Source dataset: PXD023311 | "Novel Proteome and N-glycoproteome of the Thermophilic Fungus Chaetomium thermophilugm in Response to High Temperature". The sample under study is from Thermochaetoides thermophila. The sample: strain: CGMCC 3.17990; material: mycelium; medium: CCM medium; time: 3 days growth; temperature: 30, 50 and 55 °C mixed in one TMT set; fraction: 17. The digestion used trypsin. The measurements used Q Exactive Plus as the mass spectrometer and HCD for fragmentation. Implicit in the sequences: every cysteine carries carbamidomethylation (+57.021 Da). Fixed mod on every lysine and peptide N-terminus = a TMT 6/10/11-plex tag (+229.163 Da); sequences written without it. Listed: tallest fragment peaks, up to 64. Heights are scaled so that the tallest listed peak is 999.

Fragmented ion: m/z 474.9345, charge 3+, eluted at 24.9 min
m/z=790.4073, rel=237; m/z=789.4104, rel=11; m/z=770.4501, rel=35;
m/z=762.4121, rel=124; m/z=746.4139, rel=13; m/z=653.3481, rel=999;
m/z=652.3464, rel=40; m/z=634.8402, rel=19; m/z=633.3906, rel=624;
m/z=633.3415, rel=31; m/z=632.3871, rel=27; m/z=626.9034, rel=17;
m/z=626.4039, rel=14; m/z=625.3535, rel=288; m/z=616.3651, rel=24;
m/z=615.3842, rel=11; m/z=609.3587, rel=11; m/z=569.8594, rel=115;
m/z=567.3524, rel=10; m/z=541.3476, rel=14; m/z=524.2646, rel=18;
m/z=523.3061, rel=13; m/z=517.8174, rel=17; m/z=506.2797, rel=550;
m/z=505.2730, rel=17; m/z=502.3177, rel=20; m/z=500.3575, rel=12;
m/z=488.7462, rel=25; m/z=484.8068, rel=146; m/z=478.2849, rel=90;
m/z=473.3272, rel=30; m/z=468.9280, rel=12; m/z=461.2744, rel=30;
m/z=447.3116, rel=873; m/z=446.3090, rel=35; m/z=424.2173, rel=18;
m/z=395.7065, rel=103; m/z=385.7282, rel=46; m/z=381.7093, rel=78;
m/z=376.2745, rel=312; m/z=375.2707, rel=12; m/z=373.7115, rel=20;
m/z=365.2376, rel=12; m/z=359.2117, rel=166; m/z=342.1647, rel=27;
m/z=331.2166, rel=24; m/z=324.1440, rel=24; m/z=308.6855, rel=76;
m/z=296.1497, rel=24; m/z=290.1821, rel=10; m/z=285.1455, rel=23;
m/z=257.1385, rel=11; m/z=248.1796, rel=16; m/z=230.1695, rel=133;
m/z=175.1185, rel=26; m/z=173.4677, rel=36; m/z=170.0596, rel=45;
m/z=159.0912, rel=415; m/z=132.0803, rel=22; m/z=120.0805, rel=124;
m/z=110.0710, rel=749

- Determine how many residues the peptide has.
  The peptide is 7 residues long.

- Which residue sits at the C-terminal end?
  Lysine, symbol K.

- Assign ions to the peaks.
  m/z 110.0710: H immonium
m/z 120.0805: F immonium
m/z 159.0912: W immonium
m/z 230.1695: intact tag
m/z 296.1497: int HW-CO
m/z 308.6855: y3-NH3²⁺
m/z 324.1440: int HW
m/z 331.2166: a1
m/z 359.2117: b1
m/z 376.2745: y1
m/z 385.7282: y4²⁺
m/z 395.7065: b4²⁺
m/z 447.3116: y2
m/z 468.9280: precursor-H2O³⁺
m/z 478.2849: a2
m/z 488.7462: b5²⁺
m/z 506.2797: b2
m/z 524.2646: b6²⁺
m/z 615.3842: y3-H2O
m/z 616.3651: y3-NH3
m/z 625.3535: a3
m/z 633.3906: y3
m/z 653.3481: b3
m/z 762.4121: a4
m/z 770.4501: y4
m/z 790.4073: b4

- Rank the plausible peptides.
  EFFHWAK [0.99]

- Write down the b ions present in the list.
  b1, b2, b3, b4, b5 and b6.